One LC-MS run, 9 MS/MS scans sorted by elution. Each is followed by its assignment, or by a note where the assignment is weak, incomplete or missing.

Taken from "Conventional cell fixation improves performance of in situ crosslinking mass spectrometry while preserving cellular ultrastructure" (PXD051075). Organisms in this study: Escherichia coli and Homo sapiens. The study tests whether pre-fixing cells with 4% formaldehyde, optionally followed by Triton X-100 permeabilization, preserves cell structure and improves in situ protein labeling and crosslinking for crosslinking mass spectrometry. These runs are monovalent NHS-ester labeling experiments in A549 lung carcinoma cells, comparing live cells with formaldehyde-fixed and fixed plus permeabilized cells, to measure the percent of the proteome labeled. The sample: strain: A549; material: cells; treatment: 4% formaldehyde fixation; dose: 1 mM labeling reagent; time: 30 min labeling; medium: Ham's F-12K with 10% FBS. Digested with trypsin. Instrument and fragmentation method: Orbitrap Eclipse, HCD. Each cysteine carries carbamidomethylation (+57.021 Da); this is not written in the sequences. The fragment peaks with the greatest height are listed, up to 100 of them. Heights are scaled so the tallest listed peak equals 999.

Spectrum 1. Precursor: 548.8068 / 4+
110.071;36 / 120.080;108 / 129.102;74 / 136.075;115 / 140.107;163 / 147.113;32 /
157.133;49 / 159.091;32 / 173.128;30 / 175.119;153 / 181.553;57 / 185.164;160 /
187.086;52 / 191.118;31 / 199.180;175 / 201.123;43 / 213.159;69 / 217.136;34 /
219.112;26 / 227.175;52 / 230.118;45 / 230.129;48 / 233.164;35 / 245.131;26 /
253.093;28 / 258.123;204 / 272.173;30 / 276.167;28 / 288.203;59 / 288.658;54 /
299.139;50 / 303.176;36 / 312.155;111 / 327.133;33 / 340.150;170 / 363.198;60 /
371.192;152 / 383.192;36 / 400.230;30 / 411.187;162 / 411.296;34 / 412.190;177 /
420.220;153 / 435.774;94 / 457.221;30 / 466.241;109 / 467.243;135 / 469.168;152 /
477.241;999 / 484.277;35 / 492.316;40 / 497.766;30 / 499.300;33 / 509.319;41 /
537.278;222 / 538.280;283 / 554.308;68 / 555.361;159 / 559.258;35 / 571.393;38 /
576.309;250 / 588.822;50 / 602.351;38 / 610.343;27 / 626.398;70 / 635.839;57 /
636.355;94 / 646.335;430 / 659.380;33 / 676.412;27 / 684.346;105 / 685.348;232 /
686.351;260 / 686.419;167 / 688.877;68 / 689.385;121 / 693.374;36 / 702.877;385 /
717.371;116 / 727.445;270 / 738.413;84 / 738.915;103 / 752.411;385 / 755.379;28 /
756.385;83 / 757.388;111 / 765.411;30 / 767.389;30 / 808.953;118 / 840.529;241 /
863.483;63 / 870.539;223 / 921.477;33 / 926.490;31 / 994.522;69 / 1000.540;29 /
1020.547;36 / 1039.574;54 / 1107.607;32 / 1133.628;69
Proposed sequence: DAK[+56.0262]LDKAQIHDLVLVGGSTR (strong)
Share of listed intensity explained: 33% | Cleavages seen: 14 of 19 | Protein: Heat shock 70 kDa protein 1A (HSPA1A, P0DMV8) | Organism: Homo sapiens
Fragment ions: 110.071 = immonium H, 175.119 = y1, 230.118 = y5-H2O++, 276.167 = y2, 288.658 = y6++, 363.198 = y3, 371.192 = b3, 420.220 = y4, 477.241 = y5, 484.277 = b4, 576.309 = y6, 588.822 = b10++, 646.335 = b11++, 702.877 = b12++, 752.411 = b13++, 808.953 = b14++, 926.490 = b8, 1000.540 = b19-H2O++, 1039.574 = b9

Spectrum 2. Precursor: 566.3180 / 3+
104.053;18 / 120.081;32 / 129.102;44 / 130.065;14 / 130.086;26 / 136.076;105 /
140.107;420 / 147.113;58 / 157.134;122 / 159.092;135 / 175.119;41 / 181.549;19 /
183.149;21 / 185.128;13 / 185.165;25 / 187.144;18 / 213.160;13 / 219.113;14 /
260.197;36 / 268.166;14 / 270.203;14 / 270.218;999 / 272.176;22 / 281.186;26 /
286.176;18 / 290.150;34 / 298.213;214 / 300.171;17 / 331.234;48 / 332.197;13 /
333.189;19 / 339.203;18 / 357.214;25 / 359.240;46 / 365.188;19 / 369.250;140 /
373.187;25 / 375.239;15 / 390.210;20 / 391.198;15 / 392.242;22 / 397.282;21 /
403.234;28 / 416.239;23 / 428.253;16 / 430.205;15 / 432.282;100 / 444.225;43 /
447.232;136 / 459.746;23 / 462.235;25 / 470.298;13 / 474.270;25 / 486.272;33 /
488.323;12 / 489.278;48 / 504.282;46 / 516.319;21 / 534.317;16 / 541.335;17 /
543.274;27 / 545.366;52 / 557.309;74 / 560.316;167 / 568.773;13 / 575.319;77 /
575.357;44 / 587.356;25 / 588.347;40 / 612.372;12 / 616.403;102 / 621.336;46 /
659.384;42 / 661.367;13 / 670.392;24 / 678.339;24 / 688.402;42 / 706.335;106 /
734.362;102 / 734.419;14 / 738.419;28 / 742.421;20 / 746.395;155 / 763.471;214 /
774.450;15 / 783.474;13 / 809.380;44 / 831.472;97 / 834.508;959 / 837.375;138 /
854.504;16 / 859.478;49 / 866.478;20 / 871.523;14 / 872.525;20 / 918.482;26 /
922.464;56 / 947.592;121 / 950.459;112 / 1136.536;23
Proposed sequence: KYAVLYQPLFDK[+56.0262]R (weak)
Fragment ions: 120.081 = immonium F, 136.076 = immonium Y, 175.119 = y1, 359.240 = y2, 416.239 = y6++, 474.270 = y3, 560.316 = precursor-H2O+++, 575.357 = b5, 621.336 = y4, 734.419 = y5, 738.419 = b6, 831.472 = y6, 866.478 = b7

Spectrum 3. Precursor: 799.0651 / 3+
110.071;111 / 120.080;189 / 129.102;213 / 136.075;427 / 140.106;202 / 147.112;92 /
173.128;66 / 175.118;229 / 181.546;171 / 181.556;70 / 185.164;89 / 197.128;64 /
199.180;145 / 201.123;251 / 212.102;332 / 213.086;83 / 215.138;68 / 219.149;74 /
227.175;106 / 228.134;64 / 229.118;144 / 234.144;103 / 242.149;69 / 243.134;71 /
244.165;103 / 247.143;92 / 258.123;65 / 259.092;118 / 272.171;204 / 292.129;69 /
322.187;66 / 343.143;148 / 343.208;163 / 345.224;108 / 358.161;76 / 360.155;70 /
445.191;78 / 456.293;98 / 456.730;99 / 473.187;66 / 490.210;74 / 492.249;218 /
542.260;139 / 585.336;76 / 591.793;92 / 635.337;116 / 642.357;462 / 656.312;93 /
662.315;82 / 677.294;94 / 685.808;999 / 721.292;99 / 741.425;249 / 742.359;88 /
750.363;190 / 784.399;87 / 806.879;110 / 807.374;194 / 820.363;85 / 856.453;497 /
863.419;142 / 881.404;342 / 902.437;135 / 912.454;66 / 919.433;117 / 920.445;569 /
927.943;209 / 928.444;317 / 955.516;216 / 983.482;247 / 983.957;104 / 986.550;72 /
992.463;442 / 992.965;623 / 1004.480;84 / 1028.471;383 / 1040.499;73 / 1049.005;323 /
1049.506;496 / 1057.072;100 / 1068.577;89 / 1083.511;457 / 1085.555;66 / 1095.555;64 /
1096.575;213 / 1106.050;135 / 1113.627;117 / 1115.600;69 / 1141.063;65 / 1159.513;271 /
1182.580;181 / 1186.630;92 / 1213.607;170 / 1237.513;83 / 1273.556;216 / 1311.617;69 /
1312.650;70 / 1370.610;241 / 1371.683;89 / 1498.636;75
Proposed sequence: K[+56.0262]HPDADSLYVEEVDVGEIAPR (moderate)
Fragment ions: 110.071 = immonium H, 136.075 = immonium Y, 175.118 = y1, 272.171 = y2, 322.187 = b2, 343.208 = y3, 358.161 = internal-VEE, 456.293 = y4, 473.187 = internal-EEVD, 542.260 = b9++, 585.336 = y5, 591.793 = b10++, 642.357 = y6, 656.312 = b11++, 741.425 = y7, 856.453 = y8, 902.437 = b8-H2O, 920.445 = b8, 955.516 = y9, 1083.511 = b9, 1182.580 = b10, 1213.607 = y11, 1311.617 = b11

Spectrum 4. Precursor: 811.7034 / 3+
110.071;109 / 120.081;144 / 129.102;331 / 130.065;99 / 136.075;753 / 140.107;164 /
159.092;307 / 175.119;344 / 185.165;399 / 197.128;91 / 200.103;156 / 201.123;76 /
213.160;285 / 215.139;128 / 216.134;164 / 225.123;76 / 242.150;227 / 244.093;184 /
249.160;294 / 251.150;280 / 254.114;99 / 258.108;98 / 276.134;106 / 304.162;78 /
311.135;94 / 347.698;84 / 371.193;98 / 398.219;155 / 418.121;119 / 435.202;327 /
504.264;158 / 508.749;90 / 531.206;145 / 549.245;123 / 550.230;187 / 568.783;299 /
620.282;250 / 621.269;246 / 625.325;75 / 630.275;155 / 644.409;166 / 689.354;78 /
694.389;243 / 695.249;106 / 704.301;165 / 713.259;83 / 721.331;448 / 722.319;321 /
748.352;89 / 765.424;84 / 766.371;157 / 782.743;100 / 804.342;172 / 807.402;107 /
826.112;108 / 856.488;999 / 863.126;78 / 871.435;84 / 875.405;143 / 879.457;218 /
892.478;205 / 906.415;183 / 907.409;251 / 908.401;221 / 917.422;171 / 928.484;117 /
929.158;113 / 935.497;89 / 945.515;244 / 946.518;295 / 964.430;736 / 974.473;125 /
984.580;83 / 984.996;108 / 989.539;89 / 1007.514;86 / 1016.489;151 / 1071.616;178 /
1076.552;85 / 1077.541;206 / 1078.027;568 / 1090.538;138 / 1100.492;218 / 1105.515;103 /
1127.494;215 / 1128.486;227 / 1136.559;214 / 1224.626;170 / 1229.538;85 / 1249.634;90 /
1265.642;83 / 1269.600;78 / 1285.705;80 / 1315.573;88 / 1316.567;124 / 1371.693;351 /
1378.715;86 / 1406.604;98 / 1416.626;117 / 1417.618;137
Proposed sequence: LVSSPCCIVTSTYGWTANMER picked at isotope +1 (moderate)
Fragment ions: 136.075 = immonium Y, 159.092 = immonium W, 175.119 = y1, 185.165 = a2, 213.160 = b2, 304.162 = y2, 371.193 = internal-VSSP, 418.121 = internal-PCC, 435.202 = y3, 531.206 = internal-PCCI, 549.245 = y4, 620.282 = y5, 630.275 = internal-PCCIV, 704.301 = y6-NH3, 721.331 = y6, 804.342 = b7, 907.409 = y7, 917.422 = b8, 964.430 = y8, 1016.489 = b9, 1127.494 = y9, 1315.573 = y11, 1316.567 = y11 isotope, 1416.626 = y12, 1417.618 = y12 isotope

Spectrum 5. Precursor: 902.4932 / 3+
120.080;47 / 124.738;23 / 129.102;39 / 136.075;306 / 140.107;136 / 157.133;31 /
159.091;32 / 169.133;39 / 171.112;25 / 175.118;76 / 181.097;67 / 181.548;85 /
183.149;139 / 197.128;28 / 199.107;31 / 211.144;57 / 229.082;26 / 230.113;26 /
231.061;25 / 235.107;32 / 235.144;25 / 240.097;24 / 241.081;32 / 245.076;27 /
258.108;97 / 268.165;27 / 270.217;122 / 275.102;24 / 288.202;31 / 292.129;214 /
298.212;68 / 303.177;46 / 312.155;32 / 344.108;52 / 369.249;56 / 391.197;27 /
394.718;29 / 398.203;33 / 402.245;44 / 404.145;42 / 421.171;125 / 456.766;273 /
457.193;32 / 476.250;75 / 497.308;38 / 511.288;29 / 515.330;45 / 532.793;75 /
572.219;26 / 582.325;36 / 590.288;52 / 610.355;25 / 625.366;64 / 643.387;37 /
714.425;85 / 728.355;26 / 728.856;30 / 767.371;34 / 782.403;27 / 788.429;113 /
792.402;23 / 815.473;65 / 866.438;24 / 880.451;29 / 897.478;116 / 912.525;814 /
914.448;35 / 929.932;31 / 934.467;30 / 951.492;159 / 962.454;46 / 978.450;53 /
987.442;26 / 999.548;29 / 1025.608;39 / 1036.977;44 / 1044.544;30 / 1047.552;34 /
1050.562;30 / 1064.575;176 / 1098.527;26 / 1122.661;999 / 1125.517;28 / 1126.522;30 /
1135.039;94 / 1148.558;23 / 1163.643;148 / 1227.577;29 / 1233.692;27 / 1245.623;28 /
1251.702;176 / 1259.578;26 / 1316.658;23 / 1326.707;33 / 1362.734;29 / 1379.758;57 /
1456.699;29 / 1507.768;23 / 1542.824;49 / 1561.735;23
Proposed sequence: K[+56.0262]LAQQYYLVYQEPIPTAQLVQR (moderate); alternatively [+56.0262]-KLAQQYYLVYQEPIPTAQLVQR (very weak)
These differ only in where the modification sits.
Protein: Proteasome subunit alpha type-2 (PSMA2, P25787) | Organism: Homo sapiens
Fragment ions for the first candidate: 136.075 = immonium Y, 157.133 = a1, 171.112 = internal-PT-CO, 175.118 = y1, 181.097 = internal-PT-H2O, 183.149 = internal-PI-CO, 199.107 = internal-PT, 211.144 = internal-PI, 230.113 = internal-QE-CO, 240.097 = internal-QE-H2O, 258.108 = internal-QE, 270.217 = a2, 292.129 = internal-QY, 298.212 = b2, 303.177 = y2, 369.249 = b3, 391.197 = internal-VYQ, 394.718 = b6++, 398.203 = internal-PTAQ, 402.245 = y3, 421.171 = internal-YQE, 456.766 = y8++, 476.250 = b7++, 497.308 = b4, 511.288 = internal-PTAQL, 515.330 = y4, 532.793 = b8++, 582.325 = b9++, 610.355 = internal-PTAQLV, 625.366 = b5, 643.387 = y5, 714.425 = y6, 788.429 = b6, 792.402 = b12++, 815.473 = y7, 897.478 = b14++, 912.525 = y8, 934.467 = b7-NH3, 951.492 = b7, 1025.608 = y9, 1047.552 = b8-NH3, 1064.575 = b8, 1122.661 = y10, 1163.643 = b9, 1233.692 = y11-H2O, 1251.702 = y11, 1326.707 = b10, 1362.734 = y12-NH3, 1379.758 = y12, 1542.824 = y13

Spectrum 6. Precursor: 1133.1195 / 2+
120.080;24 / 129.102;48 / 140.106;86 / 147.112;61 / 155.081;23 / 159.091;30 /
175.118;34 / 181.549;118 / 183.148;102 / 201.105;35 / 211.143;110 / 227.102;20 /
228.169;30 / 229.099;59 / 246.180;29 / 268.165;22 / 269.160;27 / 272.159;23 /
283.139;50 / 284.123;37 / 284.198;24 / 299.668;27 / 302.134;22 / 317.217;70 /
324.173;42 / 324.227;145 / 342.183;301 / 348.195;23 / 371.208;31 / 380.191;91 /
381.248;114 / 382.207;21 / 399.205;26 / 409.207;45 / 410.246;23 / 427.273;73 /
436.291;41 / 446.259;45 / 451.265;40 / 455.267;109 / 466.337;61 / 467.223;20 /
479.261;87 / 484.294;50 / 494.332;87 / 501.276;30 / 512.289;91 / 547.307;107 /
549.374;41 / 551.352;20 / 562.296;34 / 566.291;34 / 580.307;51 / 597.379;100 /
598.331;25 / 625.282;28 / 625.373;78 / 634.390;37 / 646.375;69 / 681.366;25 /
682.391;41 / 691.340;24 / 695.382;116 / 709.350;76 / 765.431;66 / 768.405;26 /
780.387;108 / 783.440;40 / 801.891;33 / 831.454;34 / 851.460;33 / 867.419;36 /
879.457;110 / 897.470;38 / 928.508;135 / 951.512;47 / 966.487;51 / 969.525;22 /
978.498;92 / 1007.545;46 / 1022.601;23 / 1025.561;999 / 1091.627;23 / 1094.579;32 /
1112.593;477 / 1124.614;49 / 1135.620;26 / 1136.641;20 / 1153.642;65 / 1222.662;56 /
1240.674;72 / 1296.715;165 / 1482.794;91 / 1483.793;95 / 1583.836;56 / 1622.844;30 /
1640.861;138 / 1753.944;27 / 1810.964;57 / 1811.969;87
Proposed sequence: MPILGLGTWK[+56.0262]SPPGQVTEAVK (strong)
Share of listed intensity explained: 76% | Cleavages seen: 18 of 20 | Protein: Aldo-keto reductase family 1 member B1 (AKR1B1, P15121) | Organism: Homo sapiens
Fragment ions: 129.102 = y1-H2O, 147.112 = y1, 155.081 = internal-PG, 159.091 = immonium W, 183.148 = internal-PI-CO, 201.105 = a2, 211.143 = internal-PI, 228.169 = y2-H2O, 229.099 = b2, 246.180 = y2, 272.159 = internal-K[+56.0262]S, 283.139 = internal-PGQ, 284.123 = internal-TEA-H2O, 284.198 = internal-ILG, 302.134 = internal-TEA, 317.217 = y3, 324.173 = b3-H2O, 324.227 = internal-PIL, 342.183 = b3, 371.208 = internal-WK[+56.0262], 380.191 = internal-PPGQ, 381.248 = internal-PILG, 382.207 = internal-PGQV, 427.273 = a4, 446.259 = y4, 455.267 = b4, 479.261 = internal-PPGQV, 484.294 = a5, 494.332 = internal-PILGL, 512.289 = b5, 547.307 = y5, 551.352 = internal-PILGLG, 580.307 = internal-PPGQVT, 597.379 = a6, 625.373 = b6, 646.375 = y6, 682.391 = b7, 765.431 = b8-H2O, 783.440 = b8, 831.454 = y8, 851.460 = b16-NH3++, 897.470 = y17-NH3++, 928.508 = y9, 951.512 = b9-H2O, 969.525 = b9, 1007.545 = y10-H2O, 1025.561 = y10, 1094.579 = y11-H2O, 1112.593 = y11, 1135.620 = b10-H2O, 1153.642 = b10, 1222.662 = b11-H2O, 1240.674 = b11, 1296.715 = y12, 1482.794 = y13, 1483.793 = y13 isotope, 1583.836 = y14, 1622.844 = y15-H2O, 1640.861 = y15, 1753.944 = y16, 1810.964 = y17, 1811.969 = y17 isotope

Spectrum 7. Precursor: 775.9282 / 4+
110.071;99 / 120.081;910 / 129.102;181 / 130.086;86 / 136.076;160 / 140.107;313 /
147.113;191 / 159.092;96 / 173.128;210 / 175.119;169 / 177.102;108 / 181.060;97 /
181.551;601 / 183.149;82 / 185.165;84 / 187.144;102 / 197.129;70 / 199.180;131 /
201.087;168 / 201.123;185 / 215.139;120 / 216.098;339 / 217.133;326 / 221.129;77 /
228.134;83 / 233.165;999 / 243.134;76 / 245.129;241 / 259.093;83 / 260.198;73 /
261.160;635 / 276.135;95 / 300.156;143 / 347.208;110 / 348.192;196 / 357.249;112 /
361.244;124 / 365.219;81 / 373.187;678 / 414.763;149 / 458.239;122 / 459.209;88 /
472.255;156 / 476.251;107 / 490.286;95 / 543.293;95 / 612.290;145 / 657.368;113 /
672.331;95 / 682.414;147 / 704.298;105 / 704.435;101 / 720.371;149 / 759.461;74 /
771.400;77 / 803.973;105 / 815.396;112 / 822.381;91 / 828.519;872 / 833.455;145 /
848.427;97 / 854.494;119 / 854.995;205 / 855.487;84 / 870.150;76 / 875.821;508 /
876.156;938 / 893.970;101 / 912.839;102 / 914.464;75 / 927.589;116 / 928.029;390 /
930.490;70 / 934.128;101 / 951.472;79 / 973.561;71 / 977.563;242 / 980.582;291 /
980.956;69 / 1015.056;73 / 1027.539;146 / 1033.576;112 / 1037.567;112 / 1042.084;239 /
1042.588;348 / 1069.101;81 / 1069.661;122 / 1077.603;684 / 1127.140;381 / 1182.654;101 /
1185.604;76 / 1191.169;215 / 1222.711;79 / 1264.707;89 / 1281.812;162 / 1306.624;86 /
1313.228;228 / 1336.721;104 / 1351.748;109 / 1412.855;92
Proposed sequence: FLSQPFQVAEVFTGHMGK[+56.0262]LVPLKETIK (moderate)
Fragment ions: 110.071 = immonium H, 120.081 = immonium F, 129.102 = y1-H2O, 130.086 = y1-NH3, 147.113 = y1, 173.128 = internal-LS-CO, 187.144 = internal-TI-CO, 197.129 = internal-VP, 201.087 = internal-AE, 201.123 = internal-LS, 215.139 = internal-TI, 216.098 = internal-SQ, 217.133 = internal-PF-CO, 228.134 = internal-QV, 233.165 = a2, 245.129 = internal-PF, 260.198 = y2, 261.160 = b2, 276.135 = internal-FQ, 300.156 = internal-VAE, 348.192 = b3, 361.244 = y3, 373.187 = internal-QPF, 414.763 = y7++, 458.239 = b4-H2O, 472.255 = internal-PFQV, 476.251 = b4, 490.286 = y4, 543.293 = internal-PFQVA, 672.331 = internal-PFQVAE, 682.414 = internal-PLKETI, 720.371 = b6, 803.973 = y14++, 828.519 = y7, 848.427 = b7, 854.494 = y15++, 854.995 = y15++ isotope, 875.821 = y23+++, 876.156 = y23+++ isotope, 927.589 = y8, 928.029 = y16++, 977.563 = y17++, 1033.576 = y18-NH3++, 1042.084 = y18++, 1042.588 = y18++ isotope, 1077.603 = y19++, 1127.140 = y20++, 1182.654 = y21-NH3++, 1191.169 = y21++, 1264.707 = y22++, 1281.812 = y11, 1313.228 = y23++, 1412.855 = y12

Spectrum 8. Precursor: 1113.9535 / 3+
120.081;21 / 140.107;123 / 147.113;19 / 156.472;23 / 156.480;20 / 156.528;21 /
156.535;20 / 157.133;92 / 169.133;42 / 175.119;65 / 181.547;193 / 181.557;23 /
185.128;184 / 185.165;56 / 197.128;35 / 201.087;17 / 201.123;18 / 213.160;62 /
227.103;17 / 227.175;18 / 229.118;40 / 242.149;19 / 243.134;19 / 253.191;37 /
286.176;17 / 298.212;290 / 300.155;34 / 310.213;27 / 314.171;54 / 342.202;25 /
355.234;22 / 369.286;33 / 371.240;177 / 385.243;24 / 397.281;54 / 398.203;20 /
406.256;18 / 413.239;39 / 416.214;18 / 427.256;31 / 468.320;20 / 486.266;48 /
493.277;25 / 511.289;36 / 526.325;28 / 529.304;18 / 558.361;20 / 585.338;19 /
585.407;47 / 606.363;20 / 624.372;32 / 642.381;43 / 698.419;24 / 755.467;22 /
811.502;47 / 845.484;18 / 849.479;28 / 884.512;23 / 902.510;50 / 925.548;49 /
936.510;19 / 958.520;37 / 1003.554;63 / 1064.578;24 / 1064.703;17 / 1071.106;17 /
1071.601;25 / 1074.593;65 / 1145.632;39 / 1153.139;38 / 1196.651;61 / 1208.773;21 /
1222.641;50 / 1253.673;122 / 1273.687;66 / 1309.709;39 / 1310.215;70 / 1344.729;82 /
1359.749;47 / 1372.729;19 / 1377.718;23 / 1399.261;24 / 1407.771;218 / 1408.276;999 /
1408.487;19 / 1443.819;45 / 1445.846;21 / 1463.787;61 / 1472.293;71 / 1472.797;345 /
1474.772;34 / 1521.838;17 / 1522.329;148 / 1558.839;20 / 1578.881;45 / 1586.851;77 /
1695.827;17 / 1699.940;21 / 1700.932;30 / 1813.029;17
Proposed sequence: ALLVEPVINSYLLAERDLYLENPEIK[+56.0262]IR (very weak)
Fragment ions: 157.133 = a2, 175.119 = y1, 185.128 = b2, 298.212 = b3, 310.213 = internal-PVI, 314.171 = internal-LAE, 342.202 = internal-LVE, 369.286 = a4, 397.281 = b4, 406.256 = y6++, 427.256 = internal-EIK[+56.0262], 511.289 = internal-PVINS, 526.325 = b5, 585.407 = y4, 811.502 = y6, 925.548 = y7, 1071.106 = y17++, 1071.601 = y17++ isotope, 1309.709 = y21++, 1310.215 = y21++ isotope, 1399.261 = y23-NH3++, 1407.771 = y23++, 1443.819 = y11, 1463.787 = y24-NH3++, 1472.293 = y24++, 1521.838 = y25++, 1558.839 = y12

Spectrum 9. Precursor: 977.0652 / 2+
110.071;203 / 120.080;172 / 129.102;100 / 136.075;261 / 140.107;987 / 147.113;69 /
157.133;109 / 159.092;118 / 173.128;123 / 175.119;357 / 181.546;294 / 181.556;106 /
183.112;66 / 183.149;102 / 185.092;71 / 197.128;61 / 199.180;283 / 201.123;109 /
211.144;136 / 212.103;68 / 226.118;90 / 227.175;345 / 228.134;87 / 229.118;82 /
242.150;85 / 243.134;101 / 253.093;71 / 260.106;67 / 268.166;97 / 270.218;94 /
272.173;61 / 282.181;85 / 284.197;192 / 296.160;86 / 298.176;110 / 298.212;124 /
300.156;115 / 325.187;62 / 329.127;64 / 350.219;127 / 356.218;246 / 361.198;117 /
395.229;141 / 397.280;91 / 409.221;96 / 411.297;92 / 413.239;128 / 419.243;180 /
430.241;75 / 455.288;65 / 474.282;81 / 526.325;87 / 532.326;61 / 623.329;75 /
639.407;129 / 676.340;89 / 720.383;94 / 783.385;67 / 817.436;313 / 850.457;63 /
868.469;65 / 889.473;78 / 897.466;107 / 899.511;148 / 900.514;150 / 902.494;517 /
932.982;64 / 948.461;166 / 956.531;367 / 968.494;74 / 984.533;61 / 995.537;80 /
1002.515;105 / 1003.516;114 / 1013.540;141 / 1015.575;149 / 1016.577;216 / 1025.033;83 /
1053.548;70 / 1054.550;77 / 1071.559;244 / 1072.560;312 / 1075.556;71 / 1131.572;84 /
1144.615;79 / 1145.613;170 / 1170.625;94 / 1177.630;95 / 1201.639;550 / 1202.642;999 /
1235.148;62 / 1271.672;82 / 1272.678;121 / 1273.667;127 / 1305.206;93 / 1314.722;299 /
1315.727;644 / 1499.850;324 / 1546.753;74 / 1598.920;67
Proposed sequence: LLEVK[+56.0262]LGELPSWILMR (strong)
Share of listed intensity explained: 26% | Cleavages seen: 11 of 15 | Protein: ATP synthase F(0) complex subunit f, mitochondrial (ATP5MF, P56134) | Organism: Homo sapiens
Fragment ions: 159.092 = immonium W, 175.119 = y1, 199.180 = a2, 227.175 = b2, 298.176 = internal-LPS, 300.156 = internal-LGE, 356.218 = b3, 395.229 = internal-EVK[+56.0262]-H2O, 397.280 = internal-VK[+56.0262]L, 413.239 = internal-EVK[+56.0262], 419.243 = y3, 455.288 = b4, 526.325 = b9++, 532.326 = y4, 639.407 = b5, 902.494 = y7, 1015.575 = y8, 1144.615 = y9, 1201.639 = y10, 1314.722 = y11